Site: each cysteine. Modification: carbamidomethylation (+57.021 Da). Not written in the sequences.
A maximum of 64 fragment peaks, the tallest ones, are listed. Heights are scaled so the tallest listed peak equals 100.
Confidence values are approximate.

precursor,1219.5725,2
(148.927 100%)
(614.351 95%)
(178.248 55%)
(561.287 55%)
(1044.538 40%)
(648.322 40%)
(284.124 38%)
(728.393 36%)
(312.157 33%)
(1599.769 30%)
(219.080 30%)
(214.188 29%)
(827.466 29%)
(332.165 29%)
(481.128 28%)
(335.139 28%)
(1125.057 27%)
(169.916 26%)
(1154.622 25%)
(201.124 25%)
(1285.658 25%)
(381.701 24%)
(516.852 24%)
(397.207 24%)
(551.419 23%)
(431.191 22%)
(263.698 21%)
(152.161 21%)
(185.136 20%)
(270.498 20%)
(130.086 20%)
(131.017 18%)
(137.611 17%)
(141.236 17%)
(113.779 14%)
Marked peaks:
| m/z | ion |
|---|---|
| 561.287 | y5 |
| 648.322 | y6 |
| 1599.769 | y15 |
| 219.080 | b2 |
| 332.165 | b3 |
| 130.086 | y1-NH3 |
Peptide call: M[Oxidation]ALAM[Oxidation]AFASYLLETSSASPESTK
Confidence: about even, 60%
Close rivals: none

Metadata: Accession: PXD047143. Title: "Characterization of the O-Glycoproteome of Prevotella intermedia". Organism: Prevotella intermedia ATCC 25611 = DSM 20706. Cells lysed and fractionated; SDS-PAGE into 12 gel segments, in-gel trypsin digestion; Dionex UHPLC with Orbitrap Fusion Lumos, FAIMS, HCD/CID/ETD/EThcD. The sample: strain: ATCC 25611. The proteins underwent trypsin digestion. MS used: Orbitrap Fusion Lumos.